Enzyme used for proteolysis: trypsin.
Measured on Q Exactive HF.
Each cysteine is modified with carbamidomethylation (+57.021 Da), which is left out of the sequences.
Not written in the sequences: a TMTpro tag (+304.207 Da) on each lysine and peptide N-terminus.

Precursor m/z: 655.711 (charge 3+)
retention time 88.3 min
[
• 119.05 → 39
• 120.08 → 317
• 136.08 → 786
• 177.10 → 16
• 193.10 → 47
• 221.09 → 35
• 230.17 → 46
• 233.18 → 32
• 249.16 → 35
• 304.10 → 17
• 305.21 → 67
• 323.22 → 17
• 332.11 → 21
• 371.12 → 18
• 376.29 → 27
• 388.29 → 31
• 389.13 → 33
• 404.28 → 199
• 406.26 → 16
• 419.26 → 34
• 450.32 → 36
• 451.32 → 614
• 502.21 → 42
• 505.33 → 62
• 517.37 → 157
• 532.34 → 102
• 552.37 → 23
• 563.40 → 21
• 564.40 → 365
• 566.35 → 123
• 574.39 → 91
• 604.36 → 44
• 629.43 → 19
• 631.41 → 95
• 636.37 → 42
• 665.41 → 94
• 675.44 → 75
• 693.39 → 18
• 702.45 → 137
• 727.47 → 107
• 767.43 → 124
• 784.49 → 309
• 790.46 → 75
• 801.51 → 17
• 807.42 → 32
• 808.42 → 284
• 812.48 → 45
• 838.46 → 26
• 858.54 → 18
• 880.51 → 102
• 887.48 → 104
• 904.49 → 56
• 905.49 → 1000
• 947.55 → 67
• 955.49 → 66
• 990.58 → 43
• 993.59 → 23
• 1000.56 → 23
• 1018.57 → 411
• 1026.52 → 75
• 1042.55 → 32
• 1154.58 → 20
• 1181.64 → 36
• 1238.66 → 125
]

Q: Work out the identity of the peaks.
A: 451.32 y1 +K; 564.40 y2 +L; 727.47 y3 +Y; 784.49 y4 +G; 947.55 y5 +Y; 404.28 b1 +V; 517.37 b2 +L; 574.39 b3 +G; 675.44 b4 +T; 790.46 b5 +D; 905.49 b6 +D; 1018.57 b7 +L; 1181.64 b8 +Y; 1238.66 b9 +G; 887.48 b6-H2O; 1000.56 b7-H2O; 376.29 a1; 990.58 a7; 193.10 YG-CO internal; 221.09 YG internal; 332.11 TDD internal; 389.13 GTDD internal; 136.08 imm Y; 305.21 cleaved tag

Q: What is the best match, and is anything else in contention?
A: VLGTDDLYGYLK, confident, 99%

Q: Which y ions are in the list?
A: y1, y2, y3, y4 and y5.